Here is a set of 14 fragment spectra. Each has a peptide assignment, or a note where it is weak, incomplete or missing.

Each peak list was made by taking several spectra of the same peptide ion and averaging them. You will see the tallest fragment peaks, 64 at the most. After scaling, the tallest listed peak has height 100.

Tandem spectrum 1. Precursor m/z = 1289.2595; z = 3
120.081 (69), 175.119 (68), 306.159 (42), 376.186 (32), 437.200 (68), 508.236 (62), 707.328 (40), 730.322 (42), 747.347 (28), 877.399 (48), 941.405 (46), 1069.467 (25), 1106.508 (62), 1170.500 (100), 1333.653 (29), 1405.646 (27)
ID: SGMN(+0.98)PFLLDSEDVFIDLLTDSGTGAVTQSM(+15.99)QAAMMR 0.60; or none of these 0.40
Matched peaks:
y1 +R 175.119
y2 +M 306.159
y3 +M 437.200
y4 +A 508.236
y6 +QA 707.328
y8 +SM(+15.99) 941.405
y9 +Q 1069.467
y10 +T 1170.500
y8-CH4SO 877.399
y10-CH4SO 1106.508
b7-H2O 730.322
int. FID 376.186
immonium F 120.081

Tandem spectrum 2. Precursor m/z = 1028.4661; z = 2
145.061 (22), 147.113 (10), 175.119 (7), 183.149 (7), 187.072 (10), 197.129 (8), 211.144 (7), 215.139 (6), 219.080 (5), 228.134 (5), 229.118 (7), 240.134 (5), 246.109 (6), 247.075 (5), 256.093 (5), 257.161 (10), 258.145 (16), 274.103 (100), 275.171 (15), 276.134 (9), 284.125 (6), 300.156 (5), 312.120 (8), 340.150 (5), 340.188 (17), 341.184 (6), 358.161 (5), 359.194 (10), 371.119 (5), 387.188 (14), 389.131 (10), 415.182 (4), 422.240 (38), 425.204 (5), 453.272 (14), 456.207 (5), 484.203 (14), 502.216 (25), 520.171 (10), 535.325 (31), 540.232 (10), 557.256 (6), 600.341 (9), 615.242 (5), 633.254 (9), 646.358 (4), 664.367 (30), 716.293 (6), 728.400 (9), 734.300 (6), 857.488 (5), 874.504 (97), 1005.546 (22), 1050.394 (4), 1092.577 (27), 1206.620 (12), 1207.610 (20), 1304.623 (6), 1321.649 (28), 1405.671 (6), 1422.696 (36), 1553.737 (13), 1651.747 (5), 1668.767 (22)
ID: SGEIDMTN(+0.98)N(+0.98)SMPIELFQK 0.99
Matched peaks:
y1 +K 147.113
y2 +Q 275.171
y3 +F 422.240
y4 +L 535.325
y5 +E 664.367
y7 +PI 874.504
y8 +M 1005.546
y9 +S 1092.577
y10 +N(+0.98) 1207.610
b2 +SG 145.061
b3 +E 274.103
b4 +I 387.188
b5 +D 502.216
b6 +M 633.254
b7 +T 734.300
y2-H2O 257.161
y2-NH3 258.145
y5-H2O 646.358
y11-H2O 1304.623
y12-H2O 1405.671
y14-H2O 1651.747
b3-H2O 256.093
b5-H2O 484.203
b6-H2O 615.242
b7-H2O 716.293
a3 246.109
a4 359.194
int. PI-CO 183.149
int. GE 187.072
int. PI 211.144
int. SM 219.080
int. ID 229.118
int. DM 247.075
int. FQ 276.134
int. GEI 300.156
int. EID-H2O 340.150
int. PIE 340.188
int. EID 358.161
int. GEID 415.182
int. PIEL 453.272
int. PIELF 600.341
int. PIELFQ 728.400

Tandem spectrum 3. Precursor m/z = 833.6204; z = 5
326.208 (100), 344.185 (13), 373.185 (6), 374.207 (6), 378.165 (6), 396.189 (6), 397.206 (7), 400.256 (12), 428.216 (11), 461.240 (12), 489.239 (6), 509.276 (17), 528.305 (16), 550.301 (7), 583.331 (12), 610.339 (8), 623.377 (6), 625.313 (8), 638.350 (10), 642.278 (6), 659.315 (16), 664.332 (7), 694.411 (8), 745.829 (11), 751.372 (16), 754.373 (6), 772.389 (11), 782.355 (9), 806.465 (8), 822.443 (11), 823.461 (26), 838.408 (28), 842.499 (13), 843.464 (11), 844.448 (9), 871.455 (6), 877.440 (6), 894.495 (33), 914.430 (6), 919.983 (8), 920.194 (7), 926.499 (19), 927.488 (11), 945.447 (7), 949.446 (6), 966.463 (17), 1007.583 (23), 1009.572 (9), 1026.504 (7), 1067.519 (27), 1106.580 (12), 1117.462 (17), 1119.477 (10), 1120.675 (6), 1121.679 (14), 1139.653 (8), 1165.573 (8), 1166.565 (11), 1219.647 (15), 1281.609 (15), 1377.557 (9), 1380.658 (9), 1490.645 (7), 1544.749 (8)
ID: SNVTEGALVQN(+0.98)GQATALATVQQLDPIYVDVTQSSNDFLR 0.90
Matched peaks:
y4 550.301
y5 +N 664.332
y6 +S 751.372
y7 +S 838.408
y8 +Q 966.463
y9 +T 1067.519
y10 +V 1166.565
y11 +D 1281.609
y12 +V 1380.658
y15 2+ +PIY 877.440
y21 2+ 1219.647
b7 659.315
b8 +L 772.389
b9 +V 871.455
y8-NH3 949.446
b7-NH3 642.278
b8-H2O 754.373
a9 843.464
int. PIY 374.207
int. YVD 378.165
int. DPIY 489.239

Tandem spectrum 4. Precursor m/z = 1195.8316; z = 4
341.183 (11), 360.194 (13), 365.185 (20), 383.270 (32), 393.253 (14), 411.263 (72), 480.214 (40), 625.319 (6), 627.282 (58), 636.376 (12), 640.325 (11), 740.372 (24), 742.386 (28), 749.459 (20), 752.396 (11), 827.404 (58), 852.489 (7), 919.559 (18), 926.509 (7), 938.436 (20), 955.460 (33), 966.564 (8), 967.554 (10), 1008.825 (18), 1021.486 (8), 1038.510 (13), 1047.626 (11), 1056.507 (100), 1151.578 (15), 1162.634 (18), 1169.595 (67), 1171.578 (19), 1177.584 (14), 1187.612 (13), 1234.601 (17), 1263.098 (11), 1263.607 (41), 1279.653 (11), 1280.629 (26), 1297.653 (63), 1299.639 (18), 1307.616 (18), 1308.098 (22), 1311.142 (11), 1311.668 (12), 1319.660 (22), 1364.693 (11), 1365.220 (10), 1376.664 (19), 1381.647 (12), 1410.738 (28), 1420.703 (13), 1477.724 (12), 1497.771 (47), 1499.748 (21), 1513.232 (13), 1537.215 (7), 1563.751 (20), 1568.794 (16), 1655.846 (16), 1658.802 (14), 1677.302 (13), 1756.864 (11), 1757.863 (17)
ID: SPLLPQLGLGADYTYSN(+0.98)GYRDANGINSNATSASLQLTQSIFDMSK 0.70; or SPLLPQLGLGADYTYSNGYRDAN(+0.98)GINSNATSASLQLTQSIFDMSK 0.25
Matched peaks (top candidate):
y3 +MSK 365.185
y4 +D 480.214
y5 +F 627.282
y6 +I 740.372
y7 +S 827.404
y8 +Q 955.460
y9 +T 1056.507
y10 +L 1169.595
y11 +Q 1297.653
y12 +L 1410.738
y13 +S 1497.771
y14 +A 1568.794
y15 +S 1655.846
y16 +T 1756.864
b4 411.263
b6 +PQ 636.376
b7 +L 749.459
b9 +GL 919.559
b11 +GA 1047.626
b12 +D 1162.634
b22 2+ 1177.584
b23 2+ +N 1234.601
b24 2+ +G 1263.098
b25 2+ +I 1319.660
b26 2+ +N 1376.664
y8-NH3 938.436
y9-H2O 1038.510
y10-H2O 1151.578
y11-H2O 1279.653
y11-NH3 1280.629
y11-H2O 2+ 640.325
b4-H2O 393.253
b25-NH3 2+ 1311.142
b33-NH3 2+ 1677.302
a4 383.270
y16 M+1 1757.863

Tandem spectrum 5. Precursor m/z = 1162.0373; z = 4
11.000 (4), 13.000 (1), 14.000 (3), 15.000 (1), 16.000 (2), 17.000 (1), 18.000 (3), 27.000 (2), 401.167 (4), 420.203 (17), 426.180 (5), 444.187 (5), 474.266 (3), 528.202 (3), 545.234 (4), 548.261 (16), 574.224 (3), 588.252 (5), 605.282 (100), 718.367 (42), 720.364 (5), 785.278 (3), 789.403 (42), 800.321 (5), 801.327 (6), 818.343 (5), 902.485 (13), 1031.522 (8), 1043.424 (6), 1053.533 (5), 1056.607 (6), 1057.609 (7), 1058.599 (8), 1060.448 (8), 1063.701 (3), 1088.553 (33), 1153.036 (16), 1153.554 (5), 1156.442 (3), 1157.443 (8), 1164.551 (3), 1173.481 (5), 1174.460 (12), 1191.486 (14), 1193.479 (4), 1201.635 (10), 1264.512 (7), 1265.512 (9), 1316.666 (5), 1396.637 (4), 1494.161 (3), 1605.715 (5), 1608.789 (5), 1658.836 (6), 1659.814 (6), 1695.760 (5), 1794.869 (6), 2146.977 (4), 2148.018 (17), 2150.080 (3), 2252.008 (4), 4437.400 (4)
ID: SNQNTC(+57.02)IN(+0.98)QMPC(+57.02)VSLGEPVER(+0.98)GDVLADGPSTDLGELALGQNMR 0.90
Matched peaks:
y3 +NMR 420.203
y4 +Q 548.261
y5 +G 605.282
y6 +L 718.367
y7 +A 789.403
y8 +L 902.485
y9 +E 1031.522
y10 +G 1088.553
y11 +L 1201.635
y12 +D 1316.666
b4 444.187
b5 +T 545.234
b7 +C(+57.02)I 818.343
b27 2+ 1494.161
y5-NH3 588.252
b5-NH3 528.202
b7-NH3 801.327
b9-H2O 1043.424
b10-H2O 1174.460
b30-H2O 2+ 1605.715
int. PSTD 401.167

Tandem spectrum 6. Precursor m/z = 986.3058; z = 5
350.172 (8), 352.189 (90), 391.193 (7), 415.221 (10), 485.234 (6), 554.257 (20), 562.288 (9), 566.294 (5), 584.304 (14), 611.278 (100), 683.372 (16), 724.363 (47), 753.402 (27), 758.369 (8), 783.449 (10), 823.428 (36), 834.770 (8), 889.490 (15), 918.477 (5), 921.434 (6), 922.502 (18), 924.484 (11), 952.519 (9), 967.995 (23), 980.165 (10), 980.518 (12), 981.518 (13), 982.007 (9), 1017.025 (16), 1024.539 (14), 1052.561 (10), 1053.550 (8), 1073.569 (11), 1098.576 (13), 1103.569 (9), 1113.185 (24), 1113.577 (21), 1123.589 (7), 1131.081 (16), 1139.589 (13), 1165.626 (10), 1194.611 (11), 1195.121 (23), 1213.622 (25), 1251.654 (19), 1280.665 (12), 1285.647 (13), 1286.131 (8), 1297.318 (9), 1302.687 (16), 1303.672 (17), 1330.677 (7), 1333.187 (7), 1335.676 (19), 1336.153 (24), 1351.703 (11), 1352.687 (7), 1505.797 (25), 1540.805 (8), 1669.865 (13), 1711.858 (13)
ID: SDVLFN(+0.98)FNKATLKPEGQAALDQLYSQLSNLDPKDGSVVVLGYTDR 0.50; or SDVLFNFN(+0.98)KATLKPEGQAALDQLYSQLSNLDPKDGSVVVLGYTDR 0.45
Matched peaks (top candidate):
y3 +TDR 391.193
y4 +Y 554.257
y5 +G 611.278
y6 +L 724.363
y7 +V 823.428
y8 +V 922.502
y11 +GSV 1165.626
y12 +D 1280.665
y14 +PK 1505.797
y14 2+ 753.402
y17 2+ +NLD 924.484
y18 2+ +S 967.995
y19 2+ +L 1024.539
y19 3+ 683.372
y22 2+ +YSQ 1213.622
y37 3+ 1330.677
b4 415.221
b5 +F 562.288
b12 1351.703
b18 2+ 981.518
b19 2+ +A 1017.025
b20 2+ +L 1073.569
b21 2+ +D 1131.081
b22 2+ +Q 1195.121
b23 2+ +L 1251.654
b23 3+ 834.770
b24 2+ +Y 1333.187
b28 2+ 1540.805
b31 2+ +NLD 1711.858
y21-NH3 2+ 1123.589
int. PKDGS 485.234
int. PKDGSV 584.304
b18 2+ M+1 982.007
b12 M+1 1352.687

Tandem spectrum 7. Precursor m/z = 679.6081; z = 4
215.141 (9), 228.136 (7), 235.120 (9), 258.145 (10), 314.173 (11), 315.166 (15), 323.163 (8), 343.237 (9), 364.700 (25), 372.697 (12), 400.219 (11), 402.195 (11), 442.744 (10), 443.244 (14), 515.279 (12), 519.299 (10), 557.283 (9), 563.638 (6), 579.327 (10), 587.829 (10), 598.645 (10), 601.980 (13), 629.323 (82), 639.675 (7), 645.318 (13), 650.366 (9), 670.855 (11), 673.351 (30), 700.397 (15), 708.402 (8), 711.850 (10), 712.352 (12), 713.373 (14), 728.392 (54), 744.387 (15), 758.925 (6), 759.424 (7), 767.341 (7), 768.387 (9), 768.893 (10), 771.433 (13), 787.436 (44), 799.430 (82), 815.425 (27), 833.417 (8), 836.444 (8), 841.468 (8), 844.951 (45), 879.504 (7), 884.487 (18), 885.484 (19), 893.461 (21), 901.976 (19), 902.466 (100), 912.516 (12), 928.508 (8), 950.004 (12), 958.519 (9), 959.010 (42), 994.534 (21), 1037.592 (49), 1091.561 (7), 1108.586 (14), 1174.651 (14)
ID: RNMINVALN(+0.98)N(+0.98)GTLQHPVKGVHTGSR 0.99
Matched peaks:
y5 557.283
y7 +GV 713.373
y8 +K 841.468
y10 +PV 1037.592
y10 2+ 519.299
y11 +H 1174.651
y11 2+ 587.829
y13 2+ +LQ 708.402
y14 2+ +T 758.925
y15 2+ +G 787.436
y16 2+ +N(+0.98) 844.951
y16 3+ 563.638
y17 2+ +N(+0.98) 902.466
y17 3+ 601.980
y18 2+ +L 959.010
y18 3+ 639.675
y19 2+ +A 994.534
b3 +RNM 402.195
b4 +I 515.279
b4 2+ 258.145
b5 +N 629.323
b5 2+ 315.166
b6 +V 728.392
b6 2+ 364.700
b7 +A 799.430
b7 2+ 400.219
b8 +L 912.516
y16-NH3 2+ 836.444
y17-H2O 2+ 893.461
y18-H2O 2+ 950.004
a6 700.397
a7 771.433
int. TL 215.141
int. IN 228.136
int. HP 235.120
y14 2+ M+1 759.424

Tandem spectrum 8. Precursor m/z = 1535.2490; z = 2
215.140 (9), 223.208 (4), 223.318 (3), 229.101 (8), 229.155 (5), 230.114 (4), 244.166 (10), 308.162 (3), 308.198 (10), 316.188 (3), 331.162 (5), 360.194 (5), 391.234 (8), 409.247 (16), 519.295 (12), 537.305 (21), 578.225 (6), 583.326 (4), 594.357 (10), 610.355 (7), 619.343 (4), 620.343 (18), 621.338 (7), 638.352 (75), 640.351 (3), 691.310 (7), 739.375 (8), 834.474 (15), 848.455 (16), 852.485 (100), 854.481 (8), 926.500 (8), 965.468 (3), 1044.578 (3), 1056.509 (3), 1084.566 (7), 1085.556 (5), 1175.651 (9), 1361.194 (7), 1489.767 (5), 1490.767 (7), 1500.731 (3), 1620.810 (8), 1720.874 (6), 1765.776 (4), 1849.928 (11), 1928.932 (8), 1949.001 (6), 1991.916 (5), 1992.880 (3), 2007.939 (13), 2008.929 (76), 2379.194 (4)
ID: SFDPMISETLVEVMN(+0.98)AEGPQLHTNAIPK 0.90
Matched peaks:
y2 +PK 244.166
y11 1175.651
y14 +N(+0.98)AE 1490.767
y16 +VM 1720.874
y17 +E 1849.928
y18 +V 1949.001
y22 2379.194
b5 578.225
b6 +I 691.310
b16 1765.776

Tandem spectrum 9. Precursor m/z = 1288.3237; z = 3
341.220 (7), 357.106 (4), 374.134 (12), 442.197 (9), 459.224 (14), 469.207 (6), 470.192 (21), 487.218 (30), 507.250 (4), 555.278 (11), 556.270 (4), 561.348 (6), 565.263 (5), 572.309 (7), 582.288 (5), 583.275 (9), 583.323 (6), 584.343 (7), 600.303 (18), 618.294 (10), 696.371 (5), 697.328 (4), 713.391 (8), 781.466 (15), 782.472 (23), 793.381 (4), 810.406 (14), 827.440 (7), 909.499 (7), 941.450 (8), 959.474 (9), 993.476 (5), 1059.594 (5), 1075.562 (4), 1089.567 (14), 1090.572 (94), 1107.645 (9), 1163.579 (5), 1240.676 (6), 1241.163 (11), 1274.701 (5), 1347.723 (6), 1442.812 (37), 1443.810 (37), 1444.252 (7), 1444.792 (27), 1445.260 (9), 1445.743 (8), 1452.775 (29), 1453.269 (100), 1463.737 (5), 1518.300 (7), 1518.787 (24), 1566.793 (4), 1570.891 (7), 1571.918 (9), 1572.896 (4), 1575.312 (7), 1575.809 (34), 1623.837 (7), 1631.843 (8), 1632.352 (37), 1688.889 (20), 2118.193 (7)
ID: SGDNIILNMPNN(+0.98)VTFDSSSATLKPAGANTLTGVAMVLK 0.35; or SGDNIILNMPNNVTFDSSSATLKPAGAN(+0.98)TLTGVAMVLK 0.35; or SGDNIILNMPN(+0.98)NVTFDSSSATLKPAGANTLTGVAMVLK 0.15; or none of these 0.15
Matched peaks (top candidate):
y5 561.348
y15 1442.812
y16 +K 1570.891
y25 2+ 1240.676
y27 2+ +N(+0.98)V 1347.723
y29 2+ +PN 1453.269
y30 2+ +M 1518.787
y31 2+ +N 1575.809
y32 2+ +L 1632.352
y33 2+ +I 1688.889
b4 374.134
b5 +I 487.218
b6 +I 600.303
b7 +L 713.391
b8 +N 827.440
y29-H2O 2+ 1444.252
y31-H2O 2+ 1566.793
y32-NH3 2+ 1623.837
b4-NH3 357.106
b5-H2O 469.207
b5-NH3 470.192
b6-H2O 582.288
b6-NH3 583.275
b7-NH3 696.371
b8-NH3 810.406
b9-NH3 941.450
a5 459.224
a6 572.309
int. NII 341.220
y25 2+ M+1 1241.163
y15 M+1 1443.810
y15 M+2 1444.792
y16 M+1 1571.918
y16 M+2 1572.896

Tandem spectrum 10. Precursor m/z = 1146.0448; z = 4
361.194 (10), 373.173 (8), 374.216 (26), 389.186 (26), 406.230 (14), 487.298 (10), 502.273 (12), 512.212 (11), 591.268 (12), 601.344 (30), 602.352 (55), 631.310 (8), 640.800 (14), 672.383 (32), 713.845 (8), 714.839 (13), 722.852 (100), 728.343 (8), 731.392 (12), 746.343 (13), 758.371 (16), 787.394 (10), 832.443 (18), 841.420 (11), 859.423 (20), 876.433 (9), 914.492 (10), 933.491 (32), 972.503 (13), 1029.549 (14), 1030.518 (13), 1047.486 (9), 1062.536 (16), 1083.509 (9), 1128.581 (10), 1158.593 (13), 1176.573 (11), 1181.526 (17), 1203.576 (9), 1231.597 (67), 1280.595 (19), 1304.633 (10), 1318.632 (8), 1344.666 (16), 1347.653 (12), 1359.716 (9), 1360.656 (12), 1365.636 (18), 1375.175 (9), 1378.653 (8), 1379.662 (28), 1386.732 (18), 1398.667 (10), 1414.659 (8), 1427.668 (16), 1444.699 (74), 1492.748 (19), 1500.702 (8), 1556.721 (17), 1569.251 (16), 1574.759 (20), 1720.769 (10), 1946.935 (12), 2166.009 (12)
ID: SAMVLEDLIGQFLYGSKGDDNKN(+0.98)SGDAPAAAPGNNETTEPVGTTK 0.45; or SAMVLEDLIGQFLYGSKGDDN(+0.98)KNSGDAPAAAPGNNETTEPVGTTK 0.45
Matched peaks (top candidate):
y4 406.230
y6 +PV 602.352
y7 +E 731.392
y8 +T 832.443
y9 +T 933.491
y10 +E 1062.536
y11 +N 1176.573
y13 +GN 1347.653
y14 +P 1444.699
y14 2+ 722.852
y15 2+ +A 758.371
y40 3+ 1360.656
b4 389.186
b5 +L 502.273
b6 +E 631.310
b7 +D 746.343
b8 +L 859.423
b9 +I 972.503
b10 +G 1029.549
b26 2+ 1378.653
b31 2+ 1569.251
y5-H2O 487.298
y14-NH3 1427.668
y14-H2O 2+ 713.845
b7-H2O 728.343
b8-H2O 841.420
a4 361.194
int. PGNNE 512.212

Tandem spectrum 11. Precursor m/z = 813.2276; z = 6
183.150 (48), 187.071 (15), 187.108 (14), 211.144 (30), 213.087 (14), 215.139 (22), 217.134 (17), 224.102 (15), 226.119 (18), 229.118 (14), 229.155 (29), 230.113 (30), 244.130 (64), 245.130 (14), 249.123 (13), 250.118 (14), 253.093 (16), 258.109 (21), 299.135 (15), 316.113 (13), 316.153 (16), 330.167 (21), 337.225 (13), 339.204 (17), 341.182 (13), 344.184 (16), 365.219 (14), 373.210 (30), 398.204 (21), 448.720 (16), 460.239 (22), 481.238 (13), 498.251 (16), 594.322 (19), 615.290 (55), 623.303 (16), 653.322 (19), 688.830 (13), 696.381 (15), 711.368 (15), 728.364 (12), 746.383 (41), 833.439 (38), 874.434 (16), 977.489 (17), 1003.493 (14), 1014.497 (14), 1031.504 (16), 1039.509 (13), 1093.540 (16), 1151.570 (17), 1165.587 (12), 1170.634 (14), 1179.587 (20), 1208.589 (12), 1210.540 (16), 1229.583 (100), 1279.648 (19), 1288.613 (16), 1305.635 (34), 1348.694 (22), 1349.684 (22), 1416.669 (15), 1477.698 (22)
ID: RISNSTSPTSFVAWGGGAGTTHLN(+0.98)VQWQPSGGVTEPGSSGSPIYSPEK 0.90
Matched peaks:
y3 +PEK 373.210
y3 2+ 187.108
y4 +S 460.239
y5 +Y 623.303
y7 +PI 833.439
y9 +GS 977.489
y11 +SS 1151.570
y12 +G 1208.589
y13 +P 1305.635
y13 2+ 653.322
y29 3+ 1014.497
b7 746.383
b10 +PTS 1031.504
b13 +FVA 1348.694
y13-NH3 1288.613
y14-H2O 1416.669
b7-H2O 728.364
int. AGT 230.113
int. PSGG 299.135
int. VTE 330.167
int. PSGGV 398.204
b13 M+1 1349.684

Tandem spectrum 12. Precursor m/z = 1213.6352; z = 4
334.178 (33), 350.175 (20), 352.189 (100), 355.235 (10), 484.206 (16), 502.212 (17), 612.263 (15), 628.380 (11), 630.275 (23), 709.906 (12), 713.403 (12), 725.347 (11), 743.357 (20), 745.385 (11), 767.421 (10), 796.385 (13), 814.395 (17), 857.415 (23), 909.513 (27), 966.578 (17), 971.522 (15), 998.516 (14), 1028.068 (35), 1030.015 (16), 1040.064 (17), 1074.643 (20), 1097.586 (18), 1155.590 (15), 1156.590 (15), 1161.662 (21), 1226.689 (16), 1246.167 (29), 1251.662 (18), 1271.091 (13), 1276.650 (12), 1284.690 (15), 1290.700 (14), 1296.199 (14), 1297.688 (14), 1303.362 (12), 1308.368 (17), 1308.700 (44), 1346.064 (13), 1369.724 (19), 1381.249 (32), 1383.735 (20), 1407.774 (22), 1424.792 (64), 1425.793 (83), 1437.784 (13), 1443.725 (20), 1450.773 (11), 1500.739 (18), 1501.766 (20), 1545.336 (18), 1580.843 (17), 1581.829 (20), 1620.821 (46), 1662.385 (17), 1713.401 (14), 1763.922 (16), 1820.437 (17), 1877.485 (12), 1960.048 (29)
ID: SLDDAQIALAVIN(+0.98)TTYASQ(+0.98)IGLTPAKDGIFVEDKESPYVNLIVTR 0.90
Matched peaks:
y9 1074.643
y10 +S 1161.662
y11 +E 1290.700
y12 2+ +K 709.906
y13 2+ +D 767.421
y18 2+ 1040.064
y23 2+ 1296.199
y25 2+ +GL 1381.249
y26 2+ +I 1437.784
y31 2+ 1713.401
y32 2+ +T 1763.922
y40 3+ 1450.773
b5 502.212
b6 +Q 630.275
b7 +I 743.357
b8 +A 814.395
b10 +LA 998.516
b11 +V 1097.586
b5-H2O 484.206
b6-H2O 612.263
b7-H2O 725.347
b8-H2O 796.385
int. ALAV 355.235

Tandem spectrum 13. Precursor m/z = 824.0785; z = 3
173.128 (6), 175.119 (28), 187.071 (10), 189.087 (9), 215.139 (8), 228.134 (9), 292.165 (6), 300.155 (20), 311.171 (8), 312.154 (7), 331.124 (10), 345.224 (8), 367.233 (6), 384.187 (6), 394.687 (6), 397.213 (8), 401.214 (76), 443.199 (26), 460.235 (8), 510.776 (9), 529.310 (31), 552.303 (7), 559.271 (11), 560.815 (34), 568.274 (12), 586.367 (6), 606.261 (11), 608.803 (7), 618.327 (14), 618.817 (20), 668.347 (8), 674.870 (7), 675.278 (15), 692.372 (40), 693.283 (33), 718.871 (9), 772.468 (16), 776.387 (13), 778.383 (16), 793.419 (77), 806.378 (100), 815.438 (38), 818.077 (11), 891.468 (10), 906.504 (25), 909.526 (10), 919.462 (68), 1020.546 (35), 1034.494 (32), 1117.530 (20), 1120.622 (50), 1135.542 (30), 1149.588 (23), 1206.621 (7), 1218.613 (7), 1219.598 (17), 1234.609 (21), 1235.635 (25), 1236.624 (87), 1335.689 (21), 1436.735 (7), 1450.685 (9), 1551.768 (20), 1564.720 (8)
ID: RGNDYSILN(+0.98)TVSENLTYKPER 0.99
Matched peaks:
y1 +R 175.119
y3 +PE 401.214
y4 +K 529.310
y5 +Y 692.372
y6 +T 793.419
y6 2+ 397.213
y7 +L 906.504
y8 +N 1020.546
y8 2+ 510.776
y9 +E 1149.588
y10 +S 1236.624
y10 2+ 618.817
y11 +V 1335.689
y11 2+ 668.347
y12 +T 1436.735
y12 2+ 718.871
y13 +N(+0.98) 1551.768
y13 2+ 776.387
b4 443.199
b5 +Y 606.261
b7 +SI 806.378
b8 +L 919.462
b8 2+ 460.235
b9 +N(+0.98) 1034.494
b10 +T 1135.542
b10 2+ 568.274
b11 +V 1234.609
b13 +SE 1450.685
b14 +N 1564.720
y3-NH3 384.187
y10-H2O 1218.613
y10-NH3 1219.598
b6-H2O 675.278
b7-H2O 2+ 394.687
b10-H2O 1117.530
b10-H2O 2+ 559.271
b11-H2O 2+ 608.803
a7 778.383
a8 891.468
a11 1206.621
precursor-H2O 3+ 818.077
int. LT 215.139
int. NL 228.134
int. YK 292.165
int. SEN 331.124

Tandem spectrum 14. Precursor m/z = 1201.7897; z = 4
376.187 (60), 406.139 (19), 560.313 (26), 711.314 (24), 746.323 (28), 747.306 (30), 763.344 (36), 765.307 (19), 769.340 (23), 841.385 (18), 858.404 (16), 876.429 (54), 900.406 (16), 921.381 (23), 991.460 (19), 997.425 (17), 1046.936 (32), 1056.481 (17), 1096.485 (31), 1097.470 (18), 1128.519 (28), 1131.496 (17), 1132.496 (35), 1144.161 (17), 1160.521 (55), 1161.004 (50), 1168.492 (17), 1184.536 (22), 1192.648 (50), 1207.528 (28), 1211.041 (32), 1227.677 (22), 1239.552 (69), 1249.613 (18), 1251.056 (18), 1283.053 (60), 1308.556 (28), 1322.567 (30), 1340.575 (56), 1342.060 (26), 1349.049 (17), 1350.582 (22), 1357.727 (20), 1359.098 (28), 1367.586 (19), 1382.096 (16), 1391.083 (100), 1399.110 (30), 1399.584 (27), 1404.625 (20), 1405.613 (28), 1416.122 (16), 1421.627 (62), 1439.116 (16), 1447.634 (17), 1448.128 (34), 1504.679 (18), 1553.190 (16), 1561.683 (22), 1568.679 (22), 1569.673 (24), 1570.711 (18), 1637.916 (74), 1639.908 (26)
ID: SGM(+15.99)N(+0.98)PFLLDSEDVFIDLLTDSGTGAVTQSM(+15.99)QAAMMRGDEAYSGSR 0.40; or SGM(+15.99)N(+0.98)PFLLDSEDVFIDLLTDSGTGAVTQSMQAAMM(+15.99)RGDEAYSGSR 0.25; or SGM(+15.99)N(+0.98)PFLLDSEDVFIDLLTDSGTGAVTQSMQAAM(+15.99)MRGDEAYSGSR 0.20; or none of these 0.15
Matched peaks (top candidate):
y7 769.340
y10 +RGD 1097.470
y19 2+ 1046.936
y20 2+ +V 1096.485
y22 2+ +GA 1160.521
y23 2+ +T 1211.041
y24 2+ +G 1239.552
y25 2+ +S 1283.053
y26 2+ +D 1340.575
y27 2+ +T 1391.083
y28 2+ +L 1447.634
y30 2+ +DL 1561.683
b14 1569.673
y22-CH4SO 2+ 1128.519
y24-CH4SO 2+ 1207.528
y25-CH4SO 2+ 1251.056
y26-CH4SO 2+ 1308.556
y27-CH4SO 2+ 1359.098
y27-H2O 2+ 1382.096
y28-NH3 2+ 1439.116
y30-NH3 2+ 1553.190
b7-H2O 746.323
b7-NH3 747.306
b13-H2O 1404.625
b13-NH3 1405.613
int. FID 376.187
y22 2+ M+1 1161.004
y28 2+ M+1 1448.128

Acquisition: Species: Escherichia coli. Fragmentation mode: HCD.